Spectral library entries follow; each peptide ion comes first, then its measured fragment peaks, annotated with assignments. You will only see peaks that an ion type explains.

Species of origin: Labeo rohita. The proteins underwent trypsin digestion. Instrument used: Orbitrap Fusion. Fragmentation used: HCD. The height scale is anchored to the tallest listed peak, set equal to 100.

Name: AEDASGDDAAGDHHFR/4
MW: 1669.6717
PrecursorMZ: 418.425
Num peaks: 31
101.069 12 internal-AG-CO
102.053 19 immonium E
110.070 83 immonium H
115.086 17 internal-AA-CO
120.079 44 immonium F
127.049 13 internal-SG-H2O
129.065 18 internal-AG
143.080 30 internal-AA
145.059 17 internal-SG
159.075 68 internal-AS
173.090 42 a2
175.117 92 y1
187.070 39 internal-DA
201.085 47 b2
260.087 20 internal-SGD
298.102 24 b3-H2O
298.653 56 y4^2+
310.110 20 internal-GDH
316.112 58 b3
322.185 46 y2
375.671 26 y6-H2O^2+
381.151 17 internal-AGDH
384.677 58 y6^2+
387.148 23 b4
411.188 32 y7-H2O^2+
420.195 86 y7^2+
455.717 36 y8^2+
459.242 100 y3
596.301 64 y4
768.348 33 y6
839.385 28 y7
Conf.: 0.99